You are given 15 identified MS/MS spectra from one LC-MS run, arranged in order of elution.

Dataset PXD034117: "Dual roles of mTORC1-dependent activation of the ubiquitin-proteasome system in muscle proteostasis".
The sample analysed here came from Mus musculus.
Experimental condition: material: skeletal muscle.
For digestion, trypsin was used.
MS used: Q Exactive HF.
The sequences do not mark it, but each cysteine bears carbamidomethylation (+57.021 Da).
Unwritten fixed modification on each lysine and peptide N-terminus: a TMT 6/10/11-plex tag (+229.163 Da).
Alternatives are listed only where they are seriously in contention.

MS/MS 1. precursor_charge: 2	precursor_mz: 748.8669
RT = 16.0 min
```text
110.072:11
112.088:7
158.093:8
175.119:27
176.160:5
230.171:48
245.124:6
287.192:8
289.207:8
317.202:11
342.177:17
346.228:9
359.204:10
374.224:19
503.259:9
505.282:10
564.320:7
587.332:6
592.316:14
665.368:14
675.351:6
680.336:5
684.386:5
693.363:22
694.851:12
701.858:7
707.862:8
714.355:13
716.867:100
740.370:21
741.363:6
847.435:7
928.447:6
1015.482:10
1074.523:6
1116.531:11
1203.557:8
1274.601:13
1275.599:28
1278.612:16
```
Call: STSSTPGM(+15.99)GSPSR (prob. 0.99)
Modified residues: oxidation on M8
Calculated mass: 1495.7140 Da
Bond coverage: 8 of 12
Identified fragments:
| m/z | ion |
|---|---|
| 716.867 | precursor-CH4SO^2+ |
| 230.171 | cleaved tag |
| 175.119 | y1 |
| 693.363 | b5 |
| 740.370 | y8-CH4SO |
| 342.177 | y3-NH3 |
| 665.368 | a5 |
| 592.316 | b4 |
| 317.202 | b1 |
| 1116.531 | y12-CH4SO |
| 1015.482 | y11-CH4SO |
| 359.204 | y3 |
| 505.282 | b3 |
| 503.259 | y5 |
| 289.207 | a1 |
| 158.093 | y1-NH3 |
| 112.088 | imm. R-NH3 |
| 847.435 | b7 |
| 564.320 | a4 |
| 1074.523 | b10-CH4SO |
| 675.351 | b5-H2O |
| 928.447 | y10-CH4SO |
| 245.124 | y2-NH3 |

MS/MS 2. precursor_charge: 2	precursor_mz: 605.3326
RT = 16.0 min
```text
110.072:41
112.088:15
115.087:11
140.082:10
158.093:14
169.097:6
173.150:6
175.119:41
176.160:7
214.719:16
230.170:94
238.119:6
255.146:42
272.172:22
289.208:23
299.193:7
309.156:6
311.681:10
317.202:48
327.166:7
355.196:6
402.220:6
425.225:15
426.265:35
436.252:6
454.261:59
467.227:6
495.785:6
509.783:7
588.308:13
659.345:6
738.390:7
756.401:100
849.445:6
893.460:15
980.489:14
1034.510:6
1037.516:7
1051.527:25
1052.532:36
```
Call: SHPASASAPR (prob. 0.99)
Modified residues: only the fixed ones
Calculated mass: 1208.6465 Da
Bond coverage: 7 of 9
Identified fragments:
| m/z | ion |
|---|---|
| 756.401 | y8 |
| 230.170 | cleaved tag |
| 454.261 | b2 |
| 317.202 | b1 |
| 255.146 | y2-NH3 |
| 175.119 | y1 |
| 110.072 | imm. H |
| 426.265 | a2 |
| 289.208 | a1 |
| 272.172 | y2 |
| 425.225 | b7-H2O^2+ |
| 893.460 | y9 |
| 112.088 | imm. R-NH3 |
| 158.093 | y1-NH3 |
| 588.308 | y6 |
| 327.166 | int(PASA) |
| 738.390 | y8-H2O |
| 355.196 | b5^2+ |
| 659.345 | y7 |
| 169.097 | int(PA) |
| 849.445 | b7-H2O |
| 436.252 | b2-H2O |

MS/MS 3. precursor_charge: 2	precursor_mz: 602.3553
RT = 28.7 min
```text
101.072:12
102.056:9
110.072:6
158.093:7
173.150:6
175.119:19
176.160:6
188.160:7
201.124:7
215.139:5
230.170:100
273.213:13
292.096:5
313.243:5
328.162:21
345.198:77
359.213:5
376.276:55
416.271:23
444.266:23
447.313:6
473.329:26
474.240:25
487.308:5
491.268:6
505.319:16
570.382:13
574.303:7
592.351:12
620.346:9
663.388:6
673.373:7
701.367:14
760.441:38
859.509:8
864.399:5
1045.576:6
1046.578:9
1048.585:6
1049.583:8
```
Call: DVPASEK (prob. 0.99)
Modified residues: only the fixed ones
Calculated mass: 1202.6912 Da
Bond coverage: 6 of 6
Identified fragments:
| m/z | ion |
|---|---|
| 230.170 | cleaved tag |
| 345.198 | b1 |
| 376.276 | y1 |
| 760.441 | y5 |
| 416.271 | a2 |
| 444.266 | b2 |
| 505.319 | y2 |
| 592.351 | y3 |
| 102.056 | imm. E |
| 859.509 | y6 |
| 663.388 | y4 |
| 487.308 | y2-H2O |

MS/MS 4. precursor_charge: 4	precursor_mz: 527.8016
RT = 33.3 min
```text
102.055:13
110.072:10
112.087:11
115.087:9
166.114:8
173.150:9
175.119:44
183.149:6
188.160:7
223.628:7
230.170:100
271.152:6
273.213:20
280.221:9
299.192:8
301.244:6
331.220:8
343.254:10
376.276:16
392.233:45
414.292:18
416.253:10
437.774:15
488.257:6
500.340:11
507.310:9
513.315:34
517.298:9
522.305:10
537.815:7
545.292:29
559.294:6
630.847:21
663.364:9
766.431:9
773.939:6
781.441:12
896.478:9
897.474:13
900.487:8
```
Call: WEPPKNDGGRPIQR (prob. 0.90)
Modified residues: only the fixed ones
Calculated mass: 2107.1693 Da
Bond coverage: 5 of 13
Identified fragments:
| m/z | ion |
|---|---|
| 230.170 | cleaved tag |
| 392.233 | y7^2+ |
| 175.119 | y1 |
| 513.315 | y4 |
| 545.292 | b2 |
| 102.055 | imm. E |
| 781.441 | int(PPKND) |
| 112.087 | imm. R-NH3 |
| 416.253 | b1 |
| 663.364 | b7^2+ |
| 517.298 | a2 |
| 766.431 | y7-NH3 |
| 271.152 | int(GGR) |
| 773.939 | y12-NH3^2+ |

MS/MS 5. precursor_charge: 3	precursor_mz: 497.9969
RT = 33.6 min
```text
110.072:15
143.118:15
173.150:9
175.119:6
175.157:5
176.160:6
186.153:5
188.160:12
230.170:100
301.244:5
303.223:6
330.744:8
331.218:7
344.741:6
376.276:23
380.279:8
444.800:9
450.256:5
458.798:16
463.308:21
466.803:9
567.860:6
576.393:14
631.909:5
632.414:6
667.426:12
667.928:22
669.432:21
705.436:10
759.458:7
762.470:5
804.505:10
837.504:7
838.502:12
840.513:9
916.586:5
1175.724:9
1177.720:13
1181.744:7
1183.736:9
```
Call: TKVEISK (prob. 0.99)
Modified residues: only the fixed ones
Calculated mass: 1490.9641 Da
Bond coverage: 6 of 6
Identified fragments:
| m/z | ion |
|---|---|
| 230.170 | cleaved tag |
| 376.276 | y1 |
| 463.308 | y2 |
| 458.798 | b4^2+ |
| 576.393 | y3 |
| 705.436 | y4 |
| 804.505 | y5 |
| 331.218 | b1 |
| 344.741 | b2^2+ |
| 303.223 | a1 |
| 916.586 | b4 |

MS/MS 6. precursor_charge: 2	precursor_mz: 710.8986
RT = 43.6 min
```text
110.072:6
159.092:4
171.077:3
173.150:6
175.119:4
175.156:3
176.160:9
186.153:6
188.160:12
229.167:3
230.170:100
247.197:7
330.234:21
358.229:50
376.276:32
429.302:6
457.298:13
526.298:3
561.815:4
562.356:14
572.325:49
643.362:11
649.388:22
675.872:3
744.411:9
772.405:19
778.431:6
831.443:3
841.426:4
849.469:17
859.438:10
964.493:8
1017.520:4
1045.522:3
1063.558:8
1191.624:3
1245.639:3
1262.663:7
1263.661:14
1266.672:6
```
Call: QVDAESWK (prob. 0.99)
Modified residues: only the fixed ones
Calculated mass: 1419.7764 Da
Bond coverage: 7 of 7
Identified fragments:
| m/z | ion |
|---|---|
| 230.170 | cleaved tag |
| 358.229 | b1 |
| 572.325 | b3 |
| 376.276 | y1 |
| 649.388 | y3 |
| 330.234 | a1 |
| 772.405 | b5 |
| 849.469 | y5 |
| 562.356 | y2 |
| 457.298 | b2 |
| 643.362 | b4 |
| 859.438 | b6 |
| 744.411 | a5 |
| 1063.558 | y7 |
| 964.493 | y6 |
| 429.302 | a2 |
| 778.431 | y4 |
| 159.092 | imm. W |
| 841.426 | b6-H2O |
| 1017.520 | a7 |
| 1045.522 | b7 |
| 831.443 | a6 |

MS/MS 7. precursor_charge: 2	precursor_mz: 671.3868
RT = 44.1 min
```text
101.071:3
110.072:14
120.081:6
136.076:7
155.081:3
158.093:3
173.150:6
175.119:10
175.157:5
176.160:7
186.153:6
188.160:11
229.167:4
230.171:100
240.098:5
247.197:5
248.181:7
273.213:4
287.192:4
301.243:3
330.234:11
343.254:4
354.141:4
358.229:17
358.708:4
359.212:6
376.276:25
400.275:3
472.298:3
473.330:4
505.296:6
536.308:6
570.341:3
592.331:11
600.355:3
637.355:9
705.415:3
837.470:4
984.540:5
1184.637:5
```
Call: QFSITCK (prob. 0.99)
Modified residues: only the fixed ones
Calculated mass: 1340.7528 Da
Bond coverage: 6 of 6
Identified fragments:
| m/z | ion |
|---|---|
| 230.171 | cleaved tag |
| 376.276 | y1 |
| 358.229 | b1 |
| 330.234 | a1 |
| 592.331 | b3 |
| 637.355 | y3 |
| 505.296 | b2 |
| 120.081 | imm. F |
| 536.308 | y2 |
| 984.540 | y6 |
| 837.470 | y5 |
| 705.415 | b4 |
| 101.071 | imm. Q |

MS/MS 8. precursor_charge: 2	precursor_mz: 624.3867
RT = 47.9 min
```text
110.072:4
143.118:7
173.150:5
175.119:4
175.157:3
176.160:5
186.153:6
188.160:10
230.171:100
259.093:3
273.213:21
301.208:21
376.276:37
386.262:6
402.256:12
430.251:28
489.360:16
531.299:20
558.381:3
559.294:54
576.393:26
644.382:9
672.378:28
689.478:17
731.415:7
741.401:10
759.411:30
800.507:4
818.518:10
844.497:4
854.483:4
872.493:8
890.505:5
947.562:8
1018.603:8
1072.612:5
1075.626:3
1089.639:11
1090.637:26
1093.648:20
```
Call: AEELSLK (prob. 0.99)
Modified residues: only the fixed ones
Calculated mass: 1246.7538 Da
Bond coverage: 6 of 6
Identified fragments:
| m/z | ion |
|---|---|
| 230.171 | cleaved tag |
| 559.294 | b3 |
| 376.276 | y1 |
| 759.411 | b5 |
| 430.251 | b2 |
| 672.378 | b4 |
| 576.393 | y3 |
| 301.208 | b1 |
| 273.213 | a1 |
| 531.299 | a3 |
| 689.478 | y4 |
| 489.360 | y2 |
| 402.256 | a2 |
| 818.518 | y5 |
| 741.401 | b5-H2O |
| 644.382 | a4 |
| 947.562 | y6 |
| 872.493 | b6 |
| 731.415 | a5 |
| 844.497 | a6 |
| 800.507 | y5-H2O |
| 854.483 | b6-H2O |
| 259.093 | int(EE) |
| 558.381 | y3-H2O |

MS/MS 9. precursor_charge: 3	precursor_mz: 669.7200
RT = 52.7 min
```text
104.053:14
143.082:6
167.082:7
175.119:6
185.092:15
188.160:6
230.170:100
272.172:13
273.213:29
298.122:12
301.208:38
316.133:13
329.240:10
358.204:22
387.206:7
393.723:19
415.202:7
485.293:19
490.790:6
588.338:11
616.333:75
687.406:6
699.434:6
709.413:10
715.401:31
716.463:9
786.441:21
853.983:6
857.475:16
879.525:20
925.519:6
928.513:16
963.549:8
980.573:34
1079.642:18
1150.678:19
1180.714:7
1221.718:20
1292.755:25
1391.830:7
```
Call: APSMVAAAVTYSKPR (prob. 0.99)
Modified residues: only the fixed ones
Calculated mass: 2006.1389 Da
Bond coverage: 12 of 14
Identified fragments:
| m/z | ion |
|---|---|
| 230.170 | cleaved tag |
| 616.333 | b4 |
| 301.208 | b1 |
| 980.573 | y6 |
| 715.401 | b5 |
| 273.213 | a1 |
| 1292.755 | y10 |
| 786.441 | b6 |
| 1221.718 | y9 |
| 879.525 | y5 |
| 485.293 | b3 |
| 1150.678 | y8 |
| 1079.642 | y7 |
| 857.475 | b7 |
| 928.513 | b8 |
| 185.092 | int(PS) |
| 104.053 | imm. M |
| 316.133 | int(PSM) |
| 272.172 | y2 |
| 298.122 | int(PSM-H2O) |
| 588.338 | a4 |
| 709.413 | int(TYSK) |
| 716.463 | y4 |
| 963.549 | y6-NH3 |
| 1391.830 | y11 |
| 167.082 | int(PS-H2O) |
| 415.202 | int(PSMV) |
| 175.119 | y1 |
| 853.983 | y14^2+ |
| 699.434 | y4-NH3 |
| 143.082 | int(AA) |
| 490.790 | y6^2+ |
| 687.406 | y11-H2O^2+ |

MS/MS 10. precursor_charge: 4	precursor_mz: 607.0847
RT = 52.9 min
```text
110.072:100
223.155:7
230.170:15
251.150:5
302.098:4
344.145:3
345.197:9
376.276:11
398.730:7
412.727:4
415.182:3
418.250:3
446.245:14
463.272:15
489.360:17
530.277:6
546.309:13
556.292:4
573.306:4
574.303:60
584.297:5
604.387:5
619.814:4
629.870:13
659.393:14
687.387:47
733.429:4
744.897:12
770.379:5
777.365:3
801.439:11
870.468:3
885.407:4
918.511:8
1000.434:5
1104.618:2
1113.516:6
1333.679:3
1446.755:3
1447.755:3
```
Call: DTQLHLDDALRGQEDLK (prob. 0.99)
Modified residues: only the fixed ones
Calculated mass: 2424.3014 Da
Bond coverage: 13 of 16
Identified fragments:
| m/z | ion |
|---|---|
| 110.072 | imm. H |
| 574.303 | b3 |
| 687.387 | b4 |
| 489.360 | y2 |
| 230.170 | cleaved tag |
| 659.393 | a4 |
| 446.245 | b2 |
| 546.309 | a3 |
| 629.870 | y9^2+ |
| 744.897 | y11^2+ |
| 801.439 | y12^2+ |
| 376.276 | y1 |
| 345.197 | b1 |
| 918.511 | y6 |
| 223.155 | int(LH-CO) |
| 604.387 | y3 |
| 584.297 | b8^2+ |
| 251.150 | int(LH) |
| 412.727 | b5^2+ |
| 302.098 | int(DDA) |
| 733.429 | y4 |
| 556.292 | b3-H2O |
| 619.814 | b9^2+ |
| 418.250 | a2 |
| 344.145 | int(LDD) |
| 415.182 | int(LDDA) |

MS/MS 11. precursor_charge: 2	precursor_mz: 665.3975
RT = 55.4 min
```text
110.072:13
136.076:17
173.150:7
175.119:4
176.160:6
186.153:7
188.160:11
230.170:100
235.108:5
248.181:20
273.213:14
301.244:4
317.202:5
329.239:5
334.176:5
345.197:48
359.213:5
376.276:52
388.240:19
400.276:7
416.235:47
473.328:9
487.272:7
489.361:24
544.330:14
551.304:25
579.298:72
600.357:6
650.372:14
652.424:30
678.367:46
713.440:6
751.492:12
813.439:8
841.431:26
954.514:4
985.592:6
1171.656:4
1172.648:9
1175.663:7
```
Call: DAYVYLK (prob. 0.99)
Modified residues: only the fixed ones
Calculated mass: 1328.7746 Da
Bond coverage: 6 of 6
Identified fragments:
| m/z | ion |
|---|---|
| 230.170 | cleaved tag |
| 579.298 | b3 |
| 376.276 | y1 |
| 345.197 | b1 |
| 416.235 | b2 |
| 678.367 | b4 |
| 652.424 | y3 |
| 841.431 | b5 |
| 551.304 | a3 |
| 489.361 | y2 |
| 388.240 | a2 |
| 136.076 | imm. Y |
| 650.372 | a4 |
| 751.492 | y4 |
| 813.439 | a5 |
| 985.592 | y6 |
| 317.202 | a1 |
| 235.108 | int(AY) |
| 334.176 | int(AYV) |
| 954.514 | b6 |

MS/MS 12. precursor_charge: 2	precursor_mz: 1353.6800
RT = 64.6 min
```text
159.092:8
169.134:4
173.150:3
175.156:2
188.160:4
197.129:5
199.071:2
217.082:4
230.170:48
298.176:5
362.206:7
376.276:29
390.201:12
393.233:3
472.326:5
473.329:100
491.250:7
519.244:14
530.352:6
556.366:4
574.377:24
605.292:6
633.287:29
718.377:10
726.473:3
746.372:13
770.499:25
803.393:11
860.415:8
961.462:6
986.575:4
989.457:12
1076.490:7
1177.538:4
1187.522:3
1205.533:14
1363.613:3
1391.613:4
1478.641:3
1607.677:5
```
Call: CENLGGESEWSEISEPVTPK (prob. 0.99)
Modified residues: only the fixed ones
Calculated mass: 2705.3260 Da
Bond coverage: 17 of 19
Identified fragments:
| m/z | ion |
|---|---|
| 473.329 | y2 |
| 230.170 | cleaved tag |
| 633.287 | b3 |
| 376.276 | y1 |
| 770.499 | y5 |
| 574.377 | y3 |
| 519.244 | b2 |
| 1205.533 | b9 |
| 746.372 | b4 |
| 989.457 | b7 |
| 390.201 | b1 |
| 803.393 | b5 |
| 718.377 | a4 |
| 159.092 | imm. W |
| 860.415 | b6 |
| 362.206 | a1 |
| 1076.490 | b8 |
| 491.250 | a2 |
| 605.292 | a3 |
| 961.462 | a7 |
| 1607.677 | b12 |
| 197.129 | int(PV) |
| 298.176 | int(PVT) |
| 169.134 | int(PV-CO) |
| 1391.613 | b10 |
| 1177.538 | a9 |
| 986.575 | y7 |
| 217.082 | int(ES) |
| 556.366 | y3-H2O |
| 1478.641 | b11 |
| 1187.522 | b9-H2O |
| 1363.613 | a10 |
| 199.071 | int(ES-H2O) |

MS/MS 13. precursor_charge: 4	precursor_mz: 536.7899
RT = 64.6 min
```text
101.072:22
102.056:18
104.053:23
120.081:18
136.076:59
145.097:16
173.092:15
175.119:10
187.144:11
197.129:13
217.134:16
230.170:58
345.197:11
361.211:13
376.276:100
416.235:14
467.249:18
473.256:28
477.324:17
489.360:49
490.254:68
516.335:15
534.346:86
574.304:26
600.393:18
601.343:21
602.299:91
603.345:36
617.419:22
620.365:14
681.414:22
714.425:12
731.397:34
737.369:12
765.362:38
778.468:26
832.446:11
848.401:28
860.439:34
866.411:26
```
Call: DAGEYTITATNPFGTK (prob. 0.99)
Modified residues: only the fixed ones
Calculated mass: 2143.1203 Da
Bond coverage: 11 of 15
Identified fragments:
| m/z | ion |
|---|---|
| 376.276 | y1 |
| 602.299 | b4 |
| 534.346 | y3 |
| 136.076 | imm. Y |
| 230.170 | cleaved tag |
| 765.362 | b5 |
| 473.256 | b3 |
| 848.401 | b6-H2O |
| 574.304 | a4 |
| 866.411 | b6 |
| 778.468 | y5 |
| 681.414 | y4 |
| 102.056 | imm. E |
| 120.081 | imm. F |
| 477.324 | y2 |
| 145.097 | int(TA-CO) |
| 516.335 | y3-H2O |
| 173.092 | int(TA) |
| 416.235 | b2 |
| 737.369 | a5 |
| 345.197 | b1 |

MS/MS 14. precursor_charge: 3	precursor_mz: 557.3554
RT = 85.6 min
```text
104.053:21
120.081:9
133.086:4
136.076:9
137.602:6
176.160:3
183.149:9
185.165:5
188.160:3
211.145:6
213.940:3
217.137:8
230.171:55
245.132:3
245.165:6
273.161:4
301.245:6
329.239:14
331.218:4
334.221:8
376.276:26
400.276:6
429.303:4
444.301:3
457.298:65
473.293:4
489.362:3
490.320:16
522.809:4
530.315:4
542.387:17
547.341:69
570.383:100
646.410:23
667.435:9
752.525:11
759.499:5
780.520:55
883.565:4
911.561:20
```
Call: VQIPIMLVGNK (prob. 0.99)
Modified residues: only the fixed ones
Calculated mass: 1669.0366 Da
Bond coverage: 10 of 10
Identified fragments:
| m/z | ion |
|---|---|
| 570.383 | b3 |
| 547.341 | y3 |
| 457.298 | b2 |
| 230.171 | cleaved tag |
| 780.520 | b5 |
| 376.276 | y1 |
| 646.410 | y4 |
| 104.053 | imm. M |
| 911.561 | b6 |
| 542.387 | a3 |
| 490.320 | y2 |
| 329.239 | b1 |
| 752.525 | a5 |
| 667.435 | b4 |
| 183.149 | int(IP-CO) |
| 217.137 | int(IM-CO) |
| 211.145 | int(IP) |
| 301.245 | a1 |
| 759.499 | y5 |
| 883.565 | a6 |
| 429.303 | a2 |
| 530.315 | y3-NH3 |
| 473.293 | y2-NH3 |
| 245.132 | int(IM) |

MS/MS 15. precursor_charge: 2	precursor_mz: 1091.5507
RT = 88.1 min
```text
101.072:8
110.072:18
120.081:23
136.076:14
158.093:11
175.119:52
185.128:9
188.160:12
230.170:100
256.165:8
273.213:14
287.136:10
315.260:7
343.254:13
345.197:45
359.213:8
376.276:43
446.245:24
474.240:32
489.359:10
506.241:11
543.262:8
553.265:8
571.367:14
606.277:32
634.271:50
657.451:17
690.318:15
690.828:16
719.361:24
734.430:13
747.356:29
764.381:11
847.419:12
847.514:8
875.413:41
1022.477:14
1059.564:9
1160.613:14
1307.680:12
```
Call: DECLQFTANALALAMER (prob. 0.99)
Modified residues: only the fixed ones
Calculated mass: 2181.0761 Da
Bond coverage: 9 of 16
Identified fragments:
| m/z | ion |
|---|---|
| 230.170 | cleaved tag |
| 175.119 | y1 |
| 634.271 | b3 |
| 345.197 | b1 |
| 875.413 | b5 |
| 474.240 | b2 |
| 606.277 | a3 |
| 747.356 | b4 |
| 446.245 | a2 |
| 719.361 | a4 |
| 120.081 | imm. F |
| 1022.477 | b6 |
| 1160.613 | y11 |
| 847.419 | a5 |
| 1307.680 | y12 |
| 506.241 | y4 |
| 158.093 | y1-NH3 |
| 287.136 | y2-NH3 |
| 1059.564 | y10 |
| 185.128 | int(AL) |
| 101.072 | imm. Q |
| 256.165 | int(ALA) |